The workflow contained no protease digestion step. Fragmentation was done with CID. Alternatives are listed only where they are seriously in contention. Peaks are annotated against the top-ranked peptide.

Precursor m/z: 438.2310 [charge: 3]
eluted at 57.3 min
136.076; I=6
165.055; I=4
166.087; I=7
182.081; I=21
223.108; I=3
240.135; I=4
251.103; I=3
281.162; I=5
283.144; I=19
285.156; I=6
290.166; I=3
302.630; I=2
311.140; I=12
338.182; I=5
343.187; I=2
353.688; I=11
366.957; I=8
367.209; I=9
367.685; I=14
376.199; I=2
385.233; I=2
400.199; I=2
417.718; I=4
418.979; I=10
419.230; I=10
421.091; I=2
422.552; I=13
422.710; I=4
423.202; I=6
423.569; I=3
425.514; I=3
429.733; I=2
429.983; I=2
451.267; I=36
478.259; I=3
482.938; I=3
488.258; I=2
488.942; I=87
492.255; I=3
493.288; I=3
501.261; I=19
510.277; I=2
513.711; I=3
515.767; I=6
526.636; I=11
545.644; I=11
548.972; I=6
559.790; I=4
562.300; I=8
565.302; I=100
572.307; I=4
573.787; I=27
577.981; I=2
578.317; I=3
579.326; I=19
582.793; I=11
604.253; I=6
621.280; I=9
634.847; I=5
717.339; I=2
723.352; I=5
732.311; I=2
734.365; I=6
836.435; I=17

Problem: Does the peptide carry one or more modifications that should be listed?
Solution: Negative.

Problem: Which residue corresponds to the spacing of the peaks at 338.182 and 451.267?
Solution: Observed difference: 113.085. Matching residue: leucine or isoleucine (L/I). Residue mass: 113.084.

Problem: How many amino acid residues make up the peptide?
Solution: The peptide is 9 residues long.

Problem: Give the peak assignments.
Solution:
- 136.076: immonium Y
- 182.081: y1
- 290.166: y4 2+
- 302.630: b4-NH3 2+
- 311.140: b4 2+
- 338.182: y2
- 343.187: b2
- 367.685: b5 2+
- 422.710: b6-H2O 2+
- 423.202: b6-NH3 2+
- 451.267: y3
- 478.259: a3
- 488.258: b7 2+
- 562.300: y4-NH3
- 579.326: y4
- 604.253: b4-NH3
- 621.280: b4
- 717.339: b5-NH3
- 734.365: b5

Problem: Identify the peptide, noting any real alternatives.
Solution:
* WRYDLQIRY (confidence 99%)

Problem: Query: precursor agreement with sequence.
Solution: Compared with the calculated m/z (438.2314), the error amounts to -0.9 ppm.